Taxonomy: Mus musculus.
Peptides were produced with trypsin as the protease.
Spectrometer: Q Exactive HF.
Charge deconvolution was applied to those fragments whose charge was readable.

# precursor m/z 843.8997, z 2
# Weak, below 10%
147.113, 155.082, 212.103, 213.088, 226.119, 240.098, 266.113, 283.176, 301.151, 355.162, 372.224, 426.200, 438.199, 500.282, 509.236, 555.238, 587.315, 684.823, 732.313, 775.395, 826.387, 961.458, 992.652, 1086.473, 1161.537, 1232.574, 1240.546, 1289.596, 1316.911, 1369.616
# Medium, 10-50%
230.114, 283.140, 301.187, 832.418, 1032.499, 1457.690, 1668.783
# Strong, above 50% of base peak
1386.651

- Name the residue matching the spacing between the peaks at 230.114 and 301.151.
  The gap is 71.037, which matches alanine (A), residue mass 71.037.

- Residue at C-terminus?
  Lysine, i.e. K.

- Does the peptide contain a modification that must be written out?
  No reportable modification.

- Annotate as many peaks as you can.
  147.113 [y(1)] | 155.082 [PG internal] | 212.103 [b(2)-H2O] | 213.088 [b(2)-NH3] | 226.119 [APG internal] | 230.114 [b(2)] | 283.140 [b(3)-H2O] | 283.176 [y(3)-H2O] | 301.151 [b(3)] | 301.187 [y(3)] | 355.162 [PGAE internal] | 372.224 [y(4)] | 426.200 [PGAEA internal] | 438.199 [b(5)-NH3] | 500.282 [y(5)] | 509.236 [b(6)-NH3] | 555.238 [PGAEAE internal] | 587.315 [y(6)] | 684.823 [y(15)-H2O++] | 775.395 [y(8)] | 832.418 [y(9)] | 961.458 [y(10)] | 1032.499 [y(11)] | 1161.537 [y(12)] | 1232.574 [y(13)] | 1289.596 [y(14)] | 1369.616 [y(15)-NH3] | 1386.651 [y(15)] | 1457.690 [y(16)]

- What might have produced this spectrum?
  1. QTAPGAEAEGSTSQAPGK	0.99

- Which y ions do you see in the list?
  y1, y3, y4, y5, y6, y8, y9, y10, y11, y12, y13, y14, y15 and y16.

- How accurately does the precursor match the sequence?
  The error is -0.5 ppm relative to the theoretical m/z of 843.9001.

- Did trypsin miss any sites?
  No missed sites.